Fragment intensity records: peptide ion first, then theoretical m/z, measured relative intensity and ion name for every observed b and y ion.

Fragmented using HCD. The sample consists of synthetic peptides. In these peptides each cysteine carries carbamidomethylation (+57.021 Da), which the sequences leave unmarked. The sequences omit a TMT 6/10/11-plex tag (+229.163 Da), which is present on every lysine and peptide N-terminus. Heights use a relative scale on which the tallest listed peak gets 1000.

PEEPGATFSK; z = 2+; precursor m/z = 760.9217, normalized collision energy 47
456.266: 1000 "b(2)+"; 376.276: 400 "y(1)+"; 585.308: 340 "b(3)+"
463.308: 330 "y(2)+"; 936.535: 130 "y(7)+"; 610.376: 120 "y(3)+"
739.382: 110 "b(5)+"; 711.424: 90 "y(4)+"; 327.223: 70 "b(1)+"
682.361: 60 "b(4)+"; 810.419: 60 "b(6)+"; 839.482: 30 "y(6)+"
911.467: 20 "b(7)+"

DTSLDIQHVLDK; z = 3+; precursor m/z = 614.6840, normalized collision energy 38
604.387: 1000 "y(3)+"; 761.388: 990 "b(5)+"; 376.276: 590 "y(1)+"
703.455: 460 "y(4)+"; 1002.531: 420 "b(7)+"; 491.303: 340 "y(2)+"
874.472: 250 "b(6)+"; 570.298: 190 "b(8)++"; 420.761: 150 "y(5)++"
840.514: 150 "y(5)+"; 533.277: 130 "b(3)+"; 646.361: 110 "b(4)+"
345.197: 60 "b(1)+"; 619.833: 60 "b(9)++"; 446.245: 50 "b(2)+"
541.332: 10 "y(7)++"; 968.573: 10 "y(6)+"

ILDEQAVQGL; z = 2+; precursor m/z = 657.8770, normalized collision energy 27
899.504: 1000 "b(6)+"; 998.572: 910 "b(7)+"; 317.182: 420 "y(3)+"
828.466: 320 "b(5)+"; 700.408: 100 "b(4)+"; 132.102: 80 "y(1)+"
571.365: 80 "b(3)+"; 189.123: 70 "y(2)+"; 416.250: 70 "y(4)+"
1126.631: 50 "b(8)+"; 456.338: 40 "b(2)+"; 343.254: 30 "b(1)+"
487.287: 20 "y(5)+"; 1183.652: 20 "b(9)+"

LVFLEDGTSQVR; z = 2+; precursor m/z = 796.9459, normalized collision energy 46
343.254: 1000 "b(1)+"; 647.347: 670 "y(6)+"; 442.323: 580 "b(2)+"
175.119: 550 "y(1)+"; 589.391: 490 "b(3)+"; 702.475: 210 "b(4)+"
274.187: 100 "y(2)+"; 946.545: 100 "b(6)+"; 762.374: 90 "y(7)+"
831.518: 90 "b(5)+"; 489.278: 80 "y(4)+"; 402.246: 60 "y(3)+"
1003.566: 40 "b(7)+"; 1004.501: 40 "y(9)+"; 1151.569: 40 "y(10)+"
891.417: 30 "y(8)+"; 1250.638: 30 "y(11)+"